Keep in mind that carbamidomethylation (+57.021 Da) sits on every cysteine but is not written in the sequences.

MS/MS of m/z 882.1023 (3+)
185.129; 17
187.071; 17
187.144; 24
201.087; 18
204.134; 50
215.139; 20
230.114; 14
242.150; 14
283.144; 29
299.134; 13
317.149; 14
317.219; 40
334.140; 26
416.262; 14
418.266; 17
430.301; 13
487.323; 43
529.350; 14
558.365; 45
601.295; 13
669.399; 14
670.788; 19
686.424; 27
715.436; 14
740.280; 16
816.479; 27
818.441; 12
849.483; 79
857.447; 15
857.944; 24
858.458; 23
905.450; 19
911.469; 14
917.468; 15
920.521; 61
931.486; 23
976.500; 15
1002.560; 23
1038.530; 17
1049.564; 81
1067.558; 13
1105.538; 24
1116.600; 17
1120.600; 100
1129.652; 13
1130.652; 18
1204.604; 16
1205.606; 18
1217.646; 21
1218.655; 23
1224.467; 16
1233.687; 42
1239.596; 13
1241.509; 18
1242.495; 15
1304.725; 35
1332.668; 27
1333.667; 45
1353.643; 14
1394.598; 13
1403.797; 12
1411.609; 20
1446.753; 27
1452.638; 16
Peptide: GEFYNEASNTQVAIAEAYQAGLLGK
Conf.: very high
Molecular formula: C117H178N30O40 | Calculated monoisotopic mass: 2643.2817 Da | Precursor error: +1.3 ppm | Matched intensity: 53% | Bonds covered: 16 of 24 | From protein: NADH dehydrogenase [ubiquinone] flavoprotein 1, mitochondrial (100122492, A0A7M6UM57) | Species: Nasonia vitripennis | Order not fixed by the main ion series: G1-E2, Y4-E6, A7-Q11, G24-K25
Marked peaks: y2 at 204.134; y3 at 317.219; y4 at 430.301; y5 at 487.323; y6 at 558.365; y7 at 686.424; y8 at 849.483; y9 at 920.521; y10 at 1049.564; y11 at 1120.600; y12 at 1233.687; y13 at 1304.725; y14 at 1403.797; b2 at 187.071; b3 at 334.140; b6 at 740.280; b11 at 1241.509; b13 at 1411.609; y7-NH3 at 669.399; b11-NH3 at 1224.467; b13-NH3 at 1394.598; internal AI at 185.129; internal EA at 201.087; internal TQ at 230.114; internal AGL at 242.150

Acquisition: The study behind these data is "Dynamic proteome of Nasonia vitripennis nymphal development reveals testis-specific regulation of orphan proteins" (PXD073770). In terms of species, the sample is from Nasonia vitripennis. Peptides were generated by digestion with trypsin. Analysis was carried out on Q Exactive HF.